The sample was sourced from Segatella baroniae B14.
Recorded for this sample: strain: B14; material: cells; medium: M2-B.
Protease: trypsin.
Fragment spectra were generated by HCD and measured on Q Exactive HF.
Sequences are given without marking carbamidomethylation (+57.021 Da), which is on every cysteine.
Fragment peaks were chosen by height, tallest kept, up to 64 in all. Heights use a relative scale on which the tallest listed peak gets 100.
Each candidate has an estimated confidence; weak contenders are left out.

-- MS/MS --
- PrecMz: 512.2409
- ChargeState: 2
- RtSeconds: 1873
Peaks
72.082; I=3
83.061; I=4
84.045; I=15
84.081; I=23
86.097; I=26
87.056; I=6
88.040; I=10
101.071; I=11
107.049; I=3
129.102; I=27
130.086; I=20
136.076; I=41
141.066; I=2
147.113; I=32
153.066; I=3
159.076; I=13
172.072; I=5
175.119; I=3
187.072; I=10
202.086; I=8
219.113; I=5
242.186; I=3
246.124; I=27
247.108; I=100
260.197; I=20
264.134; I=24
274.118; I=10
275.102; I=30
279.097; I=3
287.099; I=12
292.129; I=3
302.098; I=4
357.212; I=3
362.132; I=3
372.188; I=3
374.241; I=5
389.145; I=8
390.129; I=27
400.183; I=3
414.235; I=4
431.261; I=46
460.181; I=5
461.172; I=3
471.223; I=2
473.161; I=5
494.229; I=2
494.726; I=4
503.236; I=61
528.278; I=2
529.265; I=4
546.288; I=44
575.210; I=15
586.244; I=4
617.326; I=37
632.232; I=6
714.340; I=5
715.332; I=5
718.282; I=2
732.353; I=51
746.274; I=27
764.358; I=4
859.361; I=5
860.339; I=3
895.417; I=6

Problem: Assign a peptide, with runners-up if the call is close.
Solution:
1) QYDADGNLK | confident, 99%

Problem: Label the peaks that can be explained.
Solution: 503.236 is precursor-18(2+); 732.353 is y7; 431.261 is y4; 546.288 is y5; 136.076 is imm Y; 617.326 is y6; 147.113 is y1; 275.102 is b2-17; 390.129 is b3-17; 746.274 is b7-18; 129.102 is y1-18; 86.097 is imm L/I; 264.134 is a2; 84.081 is imm K-17; 260.197 is y2; 130.086 is y1-17; 84.045 is imm Q-17; 575.210 is b5-18; 159.076 is int. DA-28; 287.099 is int. DGN; 101.071 is a1; 274.118 is b2-18; 88.040 is imm D; 187.072 is int. DA; 389.145 is b3-18; 632.232 is b6-18; 895.417 is y8; 87.056 is imm N; 172.072 is int. GN; 460.181 is b4-18; 714.340 is y7-18; 859.361 is b8-18; 715.332 is y7-17; 374.241 is y3; 302.098 is int. DAD; 414.235 is y4-17; 529.265 is y5-17; 461.172 is b4-17; 292.129 is b2; 357.212 is y3-17; 242.186 is y2-18; 400.183 is int. DGNL; 279.097 is int. YD; 860.339 is b8-17; 528.278 is y5-18

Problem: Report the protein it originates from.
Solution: Endopeptidase PepO (pepO, D8DYM9), residues 517 to 525.

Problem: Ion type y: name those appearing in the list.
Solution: y1, y2, y3, y4, y5, y6, y7 and y8.

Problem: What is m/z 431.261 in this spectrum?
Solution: Assignment for m/z 431.261: y4, i.e. the last 4 residues (GNLK), charge 1+.